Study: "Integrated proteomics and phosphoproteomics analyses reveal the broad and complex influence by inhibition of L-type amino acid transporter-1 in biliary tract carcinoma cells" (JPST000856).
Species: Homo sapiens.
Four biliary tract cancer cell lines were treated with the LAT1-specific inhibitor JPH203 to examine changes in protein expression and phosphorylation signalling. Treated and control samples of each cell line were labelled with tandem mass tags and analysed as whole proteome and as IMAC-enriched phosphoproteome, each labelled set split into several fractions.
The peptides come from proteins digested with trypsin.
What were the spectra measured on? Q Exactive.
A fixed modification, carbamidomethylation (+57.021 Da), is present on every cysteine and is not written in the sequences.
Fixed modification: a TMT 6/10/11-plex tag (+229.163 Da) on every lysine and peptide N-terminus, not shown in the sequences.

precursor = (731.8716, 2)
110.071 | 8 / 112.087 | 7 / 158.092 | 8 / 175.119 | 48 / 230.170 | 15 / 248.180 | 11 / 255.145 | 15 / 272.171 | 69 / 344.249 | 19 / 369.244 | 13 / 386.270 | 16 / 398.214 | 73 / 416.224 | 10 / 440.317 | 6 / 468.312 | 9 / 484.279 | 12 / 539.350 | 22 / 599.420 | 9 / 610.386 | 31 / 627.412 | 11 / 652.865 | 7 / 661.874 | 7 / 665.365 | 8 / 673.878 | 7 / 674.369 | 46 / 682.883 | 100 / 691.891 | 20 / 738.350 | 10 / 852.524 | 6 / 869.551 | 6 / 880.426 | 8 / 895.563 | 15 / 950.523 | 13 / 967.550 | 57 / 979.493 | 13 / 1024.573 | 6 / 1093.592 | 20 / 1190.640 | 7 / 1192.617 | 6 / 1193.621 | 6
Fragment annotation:
| m/z | ion |
|---|---|
| 175.119 | y1 |
| 272.171 | y2 |
| 386.270 | b1 |
| 627.412 | b4 |
| 852.524 | b6 |
| 967.550 | b7 |
| 484.279 | b7++ |
| 1024.573 | b8 |
| 158.092 | y1-NH3 |
| 255.145 | y2-NH3 |
| 398.214 | y4-H3PO4 |
| 738.350 | y7-H3PO4 |
| 880.426 | y9-H3PO4 |
| 979.493 | y10-H3PO4 |
| 468.312 | b2-NH3 |
| 539.350 | b3-NH3 |
| 610.386 | b4-NH3 |
| 950.523 | b7-NH3 |
| 1093.592 | b9-H3PO4 |
| 1190.640 | b10-H3PO4 |
| 599.420 | a4 |
| 682.883 | precursor-H3PO4++ |
| 112.087 | imm R-NH3 |
| 230.170 | cleaved tag |
Peptide call: RVAAPQDGS[Phospho]PR (prob. 0.99)
Chemical formula: C55[13C]4H101N19[15N]O21P
Calculated mass: 1461.7292 Da
Cleavages seen: 7 of 10
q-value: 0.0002
Protein: Steroid receptor RNA activator 1 (SRA1, Q9HD15)
Residues: 40-50
Protein's organism: Homo sapiens
Residues the ladder does not order: V2-A4, P5-Q6